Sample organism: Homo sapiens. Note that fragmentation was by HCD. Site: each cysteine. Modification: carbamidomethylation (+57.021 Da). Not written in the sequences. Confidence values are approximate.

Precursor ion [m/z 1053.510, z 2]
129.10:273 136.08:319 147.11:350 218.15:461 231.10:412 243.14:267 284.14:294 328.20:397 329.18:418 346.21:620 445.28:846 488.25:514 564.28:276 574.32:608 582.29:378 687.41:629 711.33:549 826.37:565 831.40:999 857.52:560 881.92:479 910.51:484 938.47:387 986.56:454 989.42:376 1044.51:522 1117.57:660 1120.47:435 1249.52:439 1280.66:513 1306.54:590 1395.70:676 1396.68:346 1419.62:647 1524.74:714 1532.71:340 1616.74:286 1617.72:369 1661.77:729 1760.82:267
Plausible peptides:
  TELTHEDYMEGILEVQAK (prob. 99%)
Theoretical neutral mass: 2104.9987 Da
Intensity explained: 85%
Observed mass: 2105.005 Da
Residues whose order the peaks leave open: T1-E2
Assignments: y1-H2O at 129.10; immonium Y at 136.08; y1 at 147.11; y2 at 218.15; b2 at 231.10; int EL at 243.14; y3-H2O at 328.20; y3-NH3 at 329.18; y3 at 346.21; y4 at 445.28; b5-H2O at 564.28; y5 at 574.32; b5 at 582.29; y6 at 687.41; b6 at 711.33; b7 at 826.37; y14²⁺ at 831.40; y8 at 857.52; y15²⁺ at 881.92; y16²⁺ at 938.47; y9 at 986.56; b8 at 989.42; prec-H2O²⁺ at 1044.51; b9 at 1120.47; b10 at 1249.52; y11 at 1280.66; b11 at 1306.54; y12 at 1395.70; b12 at 1419.62; y13 at 1524.74; b13 at 1532.71; y14 at 1661.77; b15 at 1760.82